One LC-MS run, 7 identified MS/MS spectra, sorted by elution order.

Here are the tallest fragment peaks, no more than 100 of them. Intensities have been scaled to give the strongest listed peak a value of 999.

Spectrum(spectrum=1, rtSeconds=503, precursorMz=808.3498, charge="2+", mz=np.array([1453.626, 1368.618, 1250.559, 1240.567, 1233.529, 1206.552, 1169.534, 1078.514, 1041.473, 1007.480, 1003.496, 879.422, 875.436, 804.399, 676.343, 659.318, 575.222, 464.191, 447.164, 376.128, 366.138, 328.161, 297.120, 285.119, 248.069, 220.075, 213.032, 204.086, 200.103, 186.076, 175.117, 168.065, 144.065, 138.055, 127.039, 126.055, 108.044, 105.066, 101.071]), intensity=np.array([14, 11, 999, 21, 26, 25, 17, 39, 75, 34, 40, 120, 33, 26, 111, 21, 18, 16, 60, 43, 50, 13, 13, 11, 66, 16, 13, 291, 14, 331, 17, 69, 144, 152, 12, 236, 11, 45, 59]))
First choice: SC(+57.02)QAQPTTMAR and O-linked sugar of composition HexNAc1Hex1 (+365.132 Da), position not fixed by the fragments
Conf.: 0.90
Identified fragments: 175.12 (y1), 676.34 (y6), 804.40 (y7), 875.44 (y8), 1003.50 (y9), 248.07 (b2), 376.13 (b3), 447.16 (b4), 575.22 (b5), 659.32 (y6-NH3), 220.08 (a2), 138.06 (ox HexNAc fragment), 144.07 (ox HexNAc fragment), 168.07 (ox HexNAc-2H2O), 186.08 (ox HexNAc-H2O), 204.09 (ox HexNAc), 366.14 (ox HexHexNAc), 1250.56 (Y0), 1453.63 (Y1), 200.10 (int QA), 328.16 (int QAQ), 101.07 (Q immonium)

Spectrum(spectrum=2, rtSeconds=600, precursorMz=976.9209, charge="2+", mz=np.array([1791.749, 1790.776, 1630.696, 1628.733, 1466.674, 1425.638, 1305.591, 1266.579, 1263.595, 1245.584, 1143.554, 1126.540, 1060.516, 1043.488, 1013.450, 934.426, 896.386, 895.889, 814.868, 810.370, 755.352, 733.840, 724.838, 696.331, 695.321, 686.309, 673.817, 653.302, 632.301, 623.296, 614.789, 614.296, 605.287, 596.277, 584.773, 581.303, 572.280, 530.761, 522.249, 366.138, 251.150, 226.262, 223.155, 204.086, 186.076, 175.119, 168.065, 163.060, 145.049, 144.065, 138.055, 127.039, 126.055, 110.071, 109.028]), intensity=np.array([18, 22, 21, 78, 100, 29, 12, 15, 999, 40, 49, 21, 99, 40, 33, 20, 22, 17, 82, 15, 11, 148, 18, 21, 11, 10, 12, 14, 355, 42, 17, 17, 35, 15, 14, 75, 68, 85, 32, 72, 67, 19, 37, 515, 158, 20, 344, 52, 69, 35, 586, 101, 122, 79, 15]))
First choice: HLN(+892.32)DTFSAR
Conf.: 0.90
Identified fragments: 175.12 (y1), 581.30 (y5), 696.33 (y6), 810.37 (y7), 251.15 (b2), 223.16 (a2), 138.06 (ox HexNAc fragment), 144.07 (ox HexNAc fragment), 168.07 (ox HexNAc-2H2O), 186.08 (ox HexNAc-H2O), 204.09 (ox HexNAc), 366.14 (ox HexHexNAc), 530.76 (Y0^2), 632.30 (Y1^2), 733.84 (Y2^2), 814.87 (Y3^2), 895.89 (Y4^2), 1060.52 (Y0), 1263.60 (Y1), 1466.67 (Y2), 1628.73 (Y3), 1790.78 (Y4), 110.07 (H immonium), 896.39 (Y4^2 iso1)

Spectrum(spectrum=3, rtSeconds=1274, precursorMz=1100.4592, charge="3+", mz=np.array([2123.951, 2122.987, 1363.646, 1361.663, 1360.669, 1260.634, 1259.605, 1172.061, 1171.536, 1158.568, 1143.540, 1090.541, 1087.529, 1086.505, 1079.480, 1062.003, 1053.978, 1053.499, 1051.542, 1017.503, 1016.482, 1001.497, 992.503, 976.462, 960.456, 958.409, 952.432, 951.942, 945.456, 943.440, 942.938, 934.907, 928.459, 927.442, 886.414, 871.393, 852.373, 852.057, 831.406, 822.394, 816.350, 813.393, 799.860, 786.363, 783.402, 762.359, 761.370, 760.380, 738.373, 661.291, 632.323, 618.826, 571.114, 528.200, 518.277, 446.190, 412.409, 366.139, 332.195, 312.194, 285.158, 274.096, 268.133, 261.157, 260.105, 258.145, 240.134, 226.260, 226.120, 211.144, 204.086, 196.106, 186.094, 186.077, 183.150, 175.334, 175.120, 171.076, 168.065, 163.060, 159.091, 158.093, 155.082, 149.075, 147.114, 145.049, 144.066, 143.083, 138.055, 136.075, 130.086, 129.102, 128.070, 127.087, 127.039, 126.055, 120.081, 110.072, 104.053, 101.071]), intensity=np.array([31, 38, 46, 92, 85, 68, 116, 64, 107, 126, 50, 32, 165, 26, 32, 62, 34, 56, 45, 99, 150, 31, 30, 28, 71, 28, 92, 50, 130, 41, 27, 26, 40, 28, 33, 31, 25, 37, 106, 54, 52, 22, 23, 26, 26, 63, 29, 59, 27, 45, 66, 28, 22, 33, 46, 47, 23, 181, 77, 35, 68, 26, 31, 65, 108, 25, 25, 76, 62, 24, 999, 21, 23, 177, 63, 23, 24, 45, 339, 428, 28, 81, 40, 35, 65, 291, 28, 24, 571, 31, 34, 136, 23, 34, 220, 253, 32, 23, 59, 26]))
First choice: MQWN(+1378.48)TTAAANAQNWANK at M+1
Conf.: 0.90
Identified fragments: 147.11 (y1), 261.16 (y2), 332.20 (y3), 518.28 (y4), 632.32 (y5), 760.38 (y6), 831.41 (y7), 945.46 (y8), 1016.48 (y9), 1087.53 (y10), 1158.57 (y11), 1259.61 (y12), 1360.67 (y13), 260.11 (b2), 446.19 (b3), 129.10 (y1-H2O), 130.09 (y1-NH3), 822.39 (y15-NH3^2), 886.41 (y16-NH3^2), 816.35 (b7-NH3), 958.41 (b9-NH3), 138.06 (ox HexNAc fragment), 144.07 (ox HexNAc fragment), 168.07 (ox HexNAc-2H2O), 186.08 (ox HexNAc-H2O), 204.09 (ox HexNAc), 366.14 (ox HexHexNAc), 528.20 (ox Hex2HexNAc), 960.46 (Y0^2), 1062.00 (Y1^2), 2122.99 (Y1), 143.08 (int AA), 101.07 (Q immonium), 104.05 (M immonium), 159.09 (W immonium), 1361.66 (y13 iso1)

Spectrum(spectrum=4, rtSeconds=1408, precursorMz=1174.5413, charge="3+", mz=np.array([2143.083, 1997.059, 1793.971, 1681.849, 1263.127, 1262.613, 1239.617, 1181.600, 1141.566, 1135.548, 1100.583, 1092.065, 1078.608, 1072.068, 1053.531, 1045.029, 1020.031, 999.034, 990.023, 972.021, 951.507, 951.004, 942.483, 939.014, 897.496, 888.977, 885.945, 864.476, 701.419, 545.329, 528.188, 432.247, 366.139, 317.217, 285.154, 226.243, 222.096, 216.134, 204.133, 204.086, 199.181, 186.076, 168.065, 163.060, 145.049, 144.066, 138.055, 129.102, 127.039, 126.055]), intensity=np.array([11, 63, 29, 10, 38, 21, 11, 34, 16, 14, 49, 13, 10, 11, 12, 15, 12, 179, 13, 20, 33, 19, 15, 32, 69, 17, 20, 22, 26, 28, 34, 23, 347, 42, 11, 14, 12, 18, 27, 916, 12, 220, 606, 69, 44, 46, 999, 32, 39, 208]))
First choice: IISKN(+1727.61)C(+57.02)TLYGVLDIGK
Conf.: 0.90
Identified fragments: 204.13 (y2), 317.22 (y3), 432.25 (y4), 545.33 (y5), 701.42 (y7), 864.48 (y8), 1078.61 (y10), 129.10 (y1-H2O), 199.18 (a2), 138.06 (ox HexNAc fragment), 144.07 (ox HexNAc fragment), 168.07 (ox HexNAc-2H2O), 186.08 (ox HexNAc-H2O), 204.09 (ox HexNAc), 366.14 (ox HexHexNAc), 528.19 (ox Hex2HexNAc), 897.50 (Y0^2), 999.03 (Y1^2), 1072.07 (Y1+Fuc^2), 1100.58 (Y2^2), 1181.60 (Y3^2), 1262.61 (Y4^2), 1793.97 (Y0), 1997.06 (Y1), 2143.08 (Y1+Fuc), 216.13 (int SK)

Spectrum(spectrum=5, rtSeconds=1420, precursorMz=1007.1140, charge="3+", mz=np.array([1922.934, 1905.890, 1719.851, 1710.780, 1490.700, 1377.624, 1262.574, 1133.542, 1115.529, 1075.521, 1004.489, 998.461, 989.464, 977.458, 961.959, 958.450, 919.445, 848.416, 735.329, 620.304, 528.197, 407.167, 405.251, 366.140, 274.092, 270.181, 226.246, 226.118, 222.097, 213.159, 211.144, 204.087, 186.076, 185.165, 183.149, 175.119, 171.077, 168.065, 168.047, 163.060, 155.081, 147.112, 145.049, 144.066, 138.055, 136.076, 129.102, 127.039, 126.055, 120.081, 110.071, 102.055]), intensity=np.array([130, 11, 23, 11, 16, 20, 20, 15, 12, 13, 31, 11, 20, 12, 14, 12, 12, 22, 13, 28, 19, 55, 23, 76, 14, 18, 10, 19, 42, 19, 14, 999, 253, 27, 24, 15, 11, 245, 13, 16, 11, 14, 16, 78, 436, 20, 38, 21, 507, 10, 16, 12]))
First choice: IVGYLDEEGVLDQN(+1298.48)R at M+1
Conf.: 0.90
Identified fragments: 175.12 (y1), 213.16 (b2), 270.18 (b3), 919.45 (b8), 1075.52 (b10), 958.45 (b9-H2O), 185.17 (a2), 138.06 (ox HexNAc fragment), 144.07 (ox HexNAc fragment), 168.07 (ox HexNAc-2H2O), 186.08 (ox HexNAc-H2O), 204.09 (ox HexNAc), 366.14 (ox HexHexNAc), 528.20 (ox Hex2HexNAc), 961.96 (Y1^2), 1719.85 (Y0), 1922.93 (Y1), 102.06 (E immonium), 136.08 (Y immonium)

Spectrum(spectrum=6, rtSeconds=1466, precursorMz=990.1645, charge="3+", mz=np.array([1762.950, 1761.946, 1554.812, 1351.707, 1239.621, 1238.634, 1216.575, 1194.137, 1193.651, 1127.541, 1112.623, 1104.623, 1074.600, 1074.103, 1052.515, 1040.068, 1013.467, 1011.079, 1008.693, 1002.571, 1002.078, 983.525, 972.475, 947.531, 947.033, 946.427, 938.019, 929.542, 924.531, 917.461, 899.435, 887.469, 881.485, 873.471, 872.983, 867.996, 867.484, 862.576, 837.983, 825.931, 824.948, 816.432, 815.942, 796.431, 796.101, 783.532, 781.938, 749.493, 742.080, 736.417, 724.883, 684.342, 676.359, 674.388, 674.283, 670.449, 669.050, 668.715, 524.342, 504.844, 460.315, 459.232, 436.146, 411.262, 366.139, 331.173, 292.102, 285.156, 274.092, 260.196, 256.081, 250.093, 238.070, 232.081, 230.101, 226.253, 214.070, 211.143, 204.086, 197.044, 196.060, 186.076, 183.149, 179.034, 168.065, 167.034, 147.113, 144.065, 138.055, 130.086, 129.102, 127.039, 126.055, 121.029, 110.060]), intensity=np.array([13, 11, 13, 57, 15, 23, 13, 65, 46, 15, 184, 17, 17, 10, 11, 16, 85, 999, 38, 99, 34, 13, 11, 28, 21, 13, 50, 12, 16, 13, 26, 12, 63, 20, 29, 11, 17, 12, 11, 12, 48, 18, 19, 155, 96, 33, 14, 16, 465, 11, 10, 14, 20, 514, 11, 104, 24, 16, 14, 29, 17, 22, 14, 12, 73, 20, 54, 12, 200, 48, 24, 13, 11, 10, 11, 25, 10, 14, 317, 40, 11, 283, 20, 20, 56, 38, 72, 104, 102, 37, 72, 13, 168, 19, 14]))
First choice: SSRQPQSQNPKLPLSILK with O-linked sugar of composition HexNAc1Hex1NeuAc2 (+947.323 Da) (unlocalised)
Conf.: 0.90
Identified fragments: 147.11 (y1), 260.20 (y2), 460.32 (y4), 670.45 (y6), 783.53 (y7), 1008.69 (y9), 504.84 (y9^2), 331.17 (b3), 459.23 (b4), 684.34 (b6), 899.44 (b8), 1013.47 (b9), 1238.63 (b11), 1351.71 (b12), 676.36 (b12^2), 724.88 (b13^2), 824.95 (b15^2), 1761.95 (b16), 881.49 (b16^2), 938.02 (b17^2), 129.10 (y1-H2O), 130.09 (y1-NH3), 815.94 (b15-H2O^2), 816.43 (b15-NH3^2), 872.98 (b16-NH3^2), 138.06 (ox HexNAc fragment), 144.07 (ox HexNAc fragment), 168.07 (ox HexNAc-2H2O), 186.08 (ox HexNAc-H2O), 204.09 (ox HexNAc), 274.09 (ox NeuAc-H2O), 292.10 (ox NeuAc), 366.14 (ox HexHexNAc), 674.39 (Y0^3), 742.08 (Y1^3), 1011.08 (Y0^2), 1112.62 (Y1^2), 183.15 (int LP-CO), 211.14 (int LP), 411.26 (int LPLS), 524.34 (int PLSIL), 1762.95 (b16 iso1)

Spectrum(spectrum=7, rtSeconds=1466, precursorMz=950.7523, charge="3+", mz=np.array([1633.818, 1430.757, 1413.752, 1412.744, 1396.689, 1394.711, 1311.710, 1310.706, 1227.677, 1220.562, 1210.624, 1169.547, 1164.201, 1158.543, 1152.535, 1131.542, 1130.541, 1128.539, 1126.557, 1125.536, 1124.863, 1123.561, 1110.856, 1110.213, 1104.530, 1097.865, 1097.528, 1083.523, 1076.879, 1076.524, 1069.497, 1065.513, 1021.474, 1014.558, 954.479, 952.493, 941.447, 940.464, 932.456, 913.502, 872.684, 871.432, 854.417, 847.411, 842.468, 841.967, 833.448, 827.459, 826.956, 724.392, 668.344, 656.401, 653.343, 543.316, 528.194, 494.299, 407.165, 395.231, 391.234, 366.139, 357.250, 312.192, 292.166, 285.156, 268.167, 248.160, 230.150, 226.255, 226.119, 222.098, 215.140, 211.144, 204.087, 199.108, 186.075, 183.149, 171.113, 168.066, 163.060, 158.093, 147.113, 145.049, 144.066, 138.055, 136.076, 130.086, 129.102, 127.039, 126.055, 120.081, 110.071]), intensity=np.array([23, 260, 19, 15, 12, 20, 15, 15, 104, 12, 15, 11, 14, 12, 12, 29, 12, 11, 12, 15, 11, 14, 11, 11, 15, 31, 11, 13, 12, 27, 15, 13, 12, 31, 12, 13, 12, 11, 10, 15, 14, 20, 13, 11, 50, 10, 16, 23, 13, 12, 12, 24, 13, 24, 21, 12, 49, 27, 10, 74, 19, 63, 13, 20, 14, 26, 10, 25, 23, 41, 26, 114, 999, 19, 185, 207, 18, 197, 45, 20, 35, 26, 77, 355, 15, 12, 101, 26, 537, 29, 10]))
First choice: N(+1622.58)VTAWLGEPLK
Conf.: 0.90
Identified fragments: 147.11 (y1), 357.25 (y3), 543.32 (y5), 656.40 (y6), 842.47 (y7), 913.50 (y8), 1014.56 (y9), 871.43 (b8), 129.10 (y1-H2O), 130.09 (y1-NH3), 668.34 (b6-NH3), 854.42 (b8-NH3), 138.06 (ox HexNAc fragment), 144.07 (ox HexNAc fragment), 168.07 (ox HexNAc-2H2O), 186.08 (ox HexNAc-H2O), 204.09 (ox HexNAc), 366.14 (ox HexHexNAc), 528.19 (ox Hex2HexNAc), 1227.68 (Y0), 1430.76 (Y1), 1633.82 (Y2), 171.11 (int LG), 183.15 (int PL-CO), 211.14 (int PL)

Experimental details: The digesting enzyme was trypsin. The instrument in this experiment was Orbitrap Exploris 480.